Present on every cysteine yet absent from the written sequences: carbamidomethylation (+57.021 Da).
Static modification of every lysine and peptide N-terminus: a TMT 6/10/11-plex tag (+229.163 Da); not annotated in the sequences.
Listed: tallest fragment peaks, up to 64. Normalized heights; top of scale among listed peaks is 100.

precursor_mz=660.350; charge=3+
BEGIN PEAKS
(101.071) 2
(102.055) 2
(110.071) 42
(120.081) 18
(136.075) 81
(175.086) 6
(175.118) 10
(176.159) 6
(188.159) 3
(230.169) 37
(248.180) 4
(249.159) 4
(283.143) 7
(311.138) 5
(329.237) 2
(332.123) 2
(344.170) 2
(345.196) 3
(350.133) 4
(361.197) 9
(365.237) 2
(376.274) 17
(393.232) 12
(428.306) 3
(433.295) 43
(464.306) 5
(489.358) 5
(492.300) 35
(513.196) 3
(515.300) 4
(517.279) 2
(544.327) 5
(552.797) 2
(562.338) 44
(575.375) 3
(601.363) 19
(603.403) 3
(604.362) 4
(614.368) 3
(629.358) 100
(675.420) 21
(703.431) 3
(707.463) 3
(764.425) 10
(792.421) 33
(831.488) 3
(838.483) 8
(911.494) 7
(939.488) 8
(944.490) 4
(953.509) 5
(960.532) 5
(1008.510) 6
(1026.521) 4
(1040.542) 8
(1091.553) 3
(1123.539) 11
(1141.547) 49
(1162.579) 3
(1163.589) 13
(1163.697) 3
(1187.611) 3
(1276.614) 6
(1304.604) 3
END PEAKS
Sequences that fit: {"YVHYFSDYLEGK": "99%"}
Calculated monoisotopic mass: 1978.0242 Da | Neutral mass: 1978.028 Da
Ion assignments: 102.055 [immonium E] | 110.071 [immonium H] | 120.081 [immonium F] | 136.075 [immonium Y] | 230.169 [tag ion] | 283.143 [internal-YF-CO] | 311.138 [internal-YF] | 332.123 [internal-FSD-H2O] | 350.133 [internal-FSD] | 365.237 [a1] | 376.274 [y1] | 393.232 [b1] | 433.295 [y2] | 464.306 [a2] | 492.300 [b2] | 513.196 [internal-YFSD] | 544.327 [y3-H2O] | 562.338 [y3] | 601.363 [a3] | 629.358 [b3] | 675.420 [y4] | 764.425 [a4] | 792.421 [b4] | 838.483 [y5] | 911.494 [a5] | 939.488 [b5] | 953.509 [y6] | 1008.510 [b6-H2O] | 1026.521 [b6] | 1040.542 [y7] | 1123.539 [b7-H2O] | 1141.547 [b7] | 1187.611 [y8] | 1276.614 [a8] | 1304.604 [b8]

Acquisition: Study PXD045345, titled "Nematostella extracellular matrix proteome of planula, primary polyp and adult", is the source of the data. The biological material was derived from Nematostella vectensis. Recorded for this sample: material: decellularized mesoglea (extracellular matrix). Cleavage enzyme: trypsin. The data come from Q Exactive.